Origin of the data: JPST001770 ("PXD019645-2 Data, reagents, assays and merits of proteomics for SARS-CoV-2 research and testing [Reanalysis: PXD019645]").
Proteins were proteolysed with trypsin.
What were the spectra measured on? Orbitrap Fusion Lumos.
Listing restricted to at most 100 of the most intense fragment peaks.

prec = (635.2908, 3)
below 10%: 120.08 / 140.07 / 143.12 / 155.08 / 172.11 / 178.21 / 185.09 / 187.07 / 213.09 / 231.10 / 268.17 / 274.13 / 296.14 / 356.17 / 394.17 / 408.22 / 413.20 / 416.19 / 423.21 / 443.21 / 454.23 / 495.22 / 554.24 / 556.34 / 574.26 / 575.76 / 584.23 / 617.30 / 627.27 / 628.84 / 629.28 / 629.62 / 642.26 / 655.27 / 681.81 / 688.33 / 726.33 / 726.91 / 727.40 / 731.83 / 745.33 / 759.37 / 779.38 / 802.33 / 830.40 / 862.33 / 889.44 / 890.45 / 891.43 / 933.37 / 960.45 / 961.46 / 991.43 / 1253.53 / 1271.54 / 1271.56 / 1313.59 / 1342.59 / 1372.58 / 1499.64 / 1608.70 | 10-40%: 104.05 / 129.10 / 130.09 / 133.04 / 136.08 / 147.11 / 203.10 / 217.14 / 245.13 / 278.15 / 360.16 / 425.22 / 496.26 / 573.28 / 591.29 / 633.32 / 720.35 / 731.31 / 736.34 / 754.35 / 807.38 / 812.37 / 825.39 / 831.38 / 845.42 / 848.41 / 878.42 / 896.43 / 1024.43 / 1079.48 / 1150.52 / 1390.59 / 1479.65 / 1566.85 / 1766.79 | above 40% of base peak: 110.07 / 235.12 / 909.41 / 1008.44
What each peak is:
| m/z | ion |
|---|---|
| 104.05 | M immonium |
| 110.07 | H immonium |
| 120.08 | F immonium |
| 129.10 | y1-18 |
| 130.09 | y1-17 |
| 133.04 | C(cam) immonium |
| 136.08 | Y immonium |
| 147.11 | y1 |
| 155.08 | internal PG |
| 187.07 | internal GE |
| 235.12 | b2 |
| 268.17 | internal PGL |
| 274.13 | b3-18 |
| 278.15 | y2 |
| 296.14 | internal SHA |
| 356.17 | internal HAF |
| 413.20 | b8^2+ |
| 416.19 | y7-17^2+ |
| 425.22 | y3 |
| 443.21 | internal SHAF |
| 454.23 | internal PGLGE |
| 496.26 | y4 |
| 573.28 | b6-18 |
| 575.76 | y10^2+ |
| 591.29 | b6 |
| 627.27 | b12-18^2+ |
| 629.28 | precursor-18^3+ |
| 633.32 | y5 |
| 720.35 | y6 |
| 731.31 | b14-18^2+ |
| 736.34 | b7-18 |
| 754.35 | b7 |
| 807.38 | b8-18 |
| 825.39 | b8 |
| 830.40 | y7-18 |
| 831.38 | y7-17 |
| 848.41 | y7 |
| 878.42 | b9-18 |
| 896.43 | b9 |
| 1008.44 | y8 |
| 1079.48 | y9 |
| 1150.52 | y10 |
| 1253.53 | b12-18 |
| 1271.54 | b12 |
| 1313.59 | y11 |
| 1390.59 | b13-18 |
| 1479.65 | b14 |
| 1499.64 | y13 |
| 1608.70 | b15-18 |
| 1766.79 | y16 |
Best match: HPGLGEYAAC[+57.0215]QSHAFMK [almost certain, 99%]
Mods: carbamidomethylation on C10 | Molecular formula: C83H122N24O24S2 | Precursor mass error: +0.0 ppm | Cleavages seen: 14 of 16 | Order taken from the database: G3-L4, G5-E6